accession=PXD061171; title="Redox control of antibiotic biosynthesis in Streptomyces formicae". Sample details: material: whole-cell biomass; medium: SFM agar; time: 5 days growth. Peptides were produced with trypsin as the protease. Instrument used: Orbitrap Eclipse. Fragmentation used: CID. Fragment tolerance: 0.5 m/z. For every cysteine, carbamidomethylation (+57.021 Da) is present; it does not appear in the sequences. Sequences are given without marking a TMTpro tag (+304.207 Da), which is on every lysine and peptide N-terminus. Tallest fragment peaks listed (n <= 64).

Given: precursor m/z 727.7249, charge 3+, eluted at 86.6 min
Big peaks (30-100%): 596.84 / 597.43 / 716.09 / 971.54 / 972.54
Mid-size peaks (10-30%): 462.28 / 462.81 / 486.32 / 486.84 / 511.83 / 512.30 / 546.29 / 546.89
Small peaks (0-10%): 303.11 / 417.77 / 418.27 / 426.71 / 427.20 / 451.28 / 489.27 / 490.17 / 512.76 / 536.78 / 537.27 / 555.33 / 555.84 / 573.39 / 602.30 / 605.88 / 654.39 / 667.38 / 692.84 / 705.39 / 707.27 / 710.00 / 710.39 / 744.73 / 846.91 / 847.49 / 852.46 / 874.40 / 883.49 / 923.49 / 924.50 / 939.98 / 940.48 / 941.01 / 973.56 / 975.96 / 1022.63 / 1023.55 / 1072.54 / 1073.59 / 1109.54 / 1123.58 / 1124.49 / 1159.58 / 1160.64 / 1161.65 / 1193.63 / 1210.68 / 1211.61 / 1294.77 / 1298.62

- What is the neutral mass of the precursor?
  2180.153 Da, obtained as 3 × (m/z − 1.00728).

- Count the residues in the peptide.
  Its length is 18 residues.

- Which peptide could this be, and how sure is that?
  #1 AIDTFAVSTPGTNIWAGR	99%

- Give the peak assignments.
  303.11 is y3; 462.28 is b6^2+; 486.32 is y9^2+; 511.83 is b7^2+; 537.27 is y10^2+; 596.84 is b9-H2O^2+; 605.88 is b9^2+; 705.39 is b4; 852.46 is b5; 923.49 is b6; 924.50 is b6 iso1; 971.54 is y9; 972.54 is y9 iso1; 1022.63 is b7; 1023.55 is b7 iso1; 1072.54 is y10; 1159.58 is y11; 1160.64 is y11 iso1; 1210.68 is b9; 1211.61 is b9 iso1

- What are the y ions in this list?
  y3, y9, y10 and y11.

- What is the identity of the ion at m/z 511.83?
  What appears at m/z 511.83 is b7^2+, namely the first 7 residues (AIDTFAV), charge 2+.

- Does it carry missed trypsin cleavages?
  It has none.